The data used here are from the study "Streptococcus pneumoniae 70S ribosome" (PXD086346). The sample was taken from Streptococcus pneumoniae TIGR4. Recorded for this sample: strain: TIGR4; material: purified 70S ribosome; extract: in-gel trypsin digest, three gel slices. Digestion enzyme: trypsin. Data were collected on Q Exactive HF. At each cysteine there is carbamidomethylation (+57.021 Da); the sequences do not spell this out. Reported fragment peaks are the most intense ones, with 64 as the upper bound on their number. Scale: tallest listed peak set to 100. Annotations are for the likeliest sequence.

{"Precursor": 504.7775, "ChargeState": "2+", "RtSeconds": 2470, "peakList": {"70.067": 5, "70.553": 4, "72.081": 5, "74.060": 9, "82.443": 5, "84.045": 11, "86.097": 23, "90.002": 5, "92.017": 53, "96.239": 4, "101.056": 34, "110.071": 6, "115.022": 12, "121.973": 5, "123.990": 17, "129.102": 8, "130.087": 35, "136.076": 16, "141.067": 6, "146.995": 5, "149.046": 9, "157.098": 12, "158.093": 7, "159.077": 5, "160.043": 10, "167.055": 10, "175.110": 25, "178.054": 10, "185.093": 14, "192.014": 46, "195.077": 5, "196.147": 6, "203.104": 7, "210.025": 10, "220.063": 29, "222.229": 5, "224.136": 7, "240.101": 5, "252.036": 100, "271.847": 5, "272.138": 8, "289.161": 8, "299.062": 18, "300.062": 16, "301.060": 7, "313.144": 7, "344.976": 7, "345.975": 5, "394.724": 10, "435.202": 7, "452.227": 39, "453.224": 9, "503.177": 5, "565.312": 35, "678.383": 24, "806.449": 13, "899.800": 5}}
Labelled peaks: y2 +NR (289.161), y3 +Y (452.227), y4 +I (565.312), y5 +L (678.383), y6 +Q (806.449), b2 +TT (203.104), y1-NH3 (158.093), y2-NH3 (272.138), y3-NH3 (435.202), b2-H2O (185.093), a1 (74.060), a2 (175.110), immonium Q-NH3 (84.045), immonium L/I (86.097), immonium Y (136.076)
First choice: TTQLIYNR, secure, 99%
Mods: none | Intensity explained: 30% | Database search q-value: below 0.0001 | Measured neutral mass: 1007.540 Da